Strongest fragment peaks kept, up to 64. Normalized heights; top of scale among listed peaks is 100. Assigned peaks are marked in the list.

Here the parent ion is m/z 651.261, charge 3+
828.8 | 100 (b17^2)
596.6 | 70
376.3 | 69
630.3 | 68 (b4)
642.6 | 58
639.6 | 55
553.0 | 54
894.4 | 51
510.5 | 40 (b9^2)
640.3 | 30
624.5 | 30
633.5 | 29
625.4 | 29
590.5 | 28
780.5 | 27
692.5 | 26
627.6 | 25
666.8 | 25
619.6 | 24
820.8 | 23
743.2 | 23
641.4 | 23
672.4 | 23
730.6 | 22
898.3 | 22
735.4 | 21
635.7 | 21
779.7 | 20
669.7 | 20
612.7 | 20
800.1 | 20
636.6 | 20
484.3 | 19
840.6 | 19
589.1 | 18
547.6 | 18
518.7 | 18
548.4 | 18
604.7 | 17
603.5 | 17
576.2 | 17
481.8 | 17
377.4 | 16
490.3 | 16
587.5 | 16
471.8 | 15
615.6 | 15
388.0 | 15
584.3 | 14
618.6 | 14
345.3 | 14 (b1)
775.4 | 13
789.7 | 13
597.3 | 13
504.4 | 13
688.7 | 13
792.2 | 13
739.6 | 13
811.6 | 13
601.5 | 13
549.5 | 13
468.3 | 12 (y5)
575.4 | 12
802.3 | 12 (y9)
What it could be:
#1 (tmt)-DPGMGAM(ox)GGMGGGM(diox)GGGMF (very weak)
#2 (tmt)-DPGM(ox)GAMGGMGGGM(diox)GGGMF (very weak)

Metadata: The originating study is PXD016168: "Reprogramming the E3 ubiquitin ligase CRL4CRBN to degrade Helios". The biological source of the sample is Homo sapiens. Protease: trypsin. MS2 spectra: CID, acquired on Orbitrap Fusion Lumos. Fragment masses are of low resolution, good to about 0.5 m/z.